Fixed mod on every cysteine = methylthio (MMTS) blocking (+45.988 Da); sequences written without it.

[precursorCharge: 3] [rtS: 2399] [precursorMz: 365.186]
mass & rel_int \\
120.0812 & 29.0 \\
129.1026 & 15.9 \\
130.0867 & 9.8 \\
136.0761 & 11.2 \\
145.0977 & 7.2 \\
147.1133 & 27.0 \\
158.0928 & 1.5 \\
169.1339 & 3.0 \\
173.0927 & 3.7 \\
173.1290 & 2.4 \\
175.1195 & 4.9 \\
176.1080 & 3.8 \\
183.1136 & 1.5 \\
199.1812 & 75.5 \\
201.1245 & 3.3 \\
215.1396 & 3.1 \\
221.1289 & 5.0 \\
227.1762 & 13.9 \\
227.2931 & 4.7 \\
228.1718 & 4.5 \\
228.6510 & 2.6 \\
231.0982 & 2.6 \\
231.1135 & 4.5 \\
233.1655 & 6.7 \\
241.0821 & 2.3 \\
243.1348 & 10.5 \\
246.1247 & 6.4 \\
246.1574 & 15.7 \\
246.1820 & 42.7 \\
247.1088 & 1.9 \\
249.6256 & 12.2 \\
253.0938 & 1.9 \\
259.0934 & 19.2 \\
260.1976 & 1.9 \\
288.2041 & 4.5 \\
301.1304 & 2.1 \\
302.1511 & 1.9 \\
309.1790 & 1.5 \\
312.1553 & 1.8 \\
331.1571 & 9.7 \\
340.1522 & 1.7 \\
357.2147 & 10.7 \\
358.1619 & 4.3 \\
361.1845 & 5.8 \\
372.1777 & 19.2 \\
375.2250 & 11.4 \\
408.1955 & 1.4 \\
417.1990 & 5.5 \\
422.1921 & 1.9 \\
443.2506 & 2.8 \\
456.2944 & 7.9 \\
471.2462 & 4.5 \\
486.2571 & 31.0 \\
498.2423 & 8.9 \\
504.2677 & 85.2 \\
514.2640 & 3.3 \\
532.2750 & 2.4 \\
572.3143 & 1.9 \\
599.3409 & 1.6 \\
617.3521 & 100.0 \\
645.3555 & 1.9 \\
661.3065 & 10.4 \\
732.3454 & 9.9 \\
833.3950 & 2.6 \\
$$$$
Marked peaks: F immonium = 120.0812 | Y immonium = 136.0761 | y1-NH3 = 158.0928 | y1 = 175.1195 | a2 = 233.1655 | y2 = 246.1574 | y4^2 = 249.6256 | y5^2 = 331.1571 | y6-NH3^2 = 358.1619 | y3 = 361.1845 | y7-H2O^2 = 408.1955 | y7^2 = 417.1990 | y4 = 498.2423 | y5 = 661.3065 | y6 = 732.3454 | y7 = 833.3950
Proposed peptide: LFTAYHDAR
ID confidence: 99%
Close rivals: none in contention
PTMs: none; Theoretical neutral mass: 1092.5352 Da; Matched intensity: 19%; Cleavages seen: 7 of 8; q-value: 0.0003; Residues the ladder does not order: L1-F2

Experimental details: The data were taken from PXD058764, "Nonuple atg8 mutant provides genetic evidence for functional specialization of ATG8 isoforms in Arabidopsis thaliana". The material is from Arabidopsis thaliana. Experimental condition: strain: Col-0; material: seedlings, 7-day-old; extract: streptavidin pull-down of biotinylated proteins, on-bead trypsin digest. The digestion used trypsin. Fragmentation: HCD; instrument: Orbitrap Exploris 480.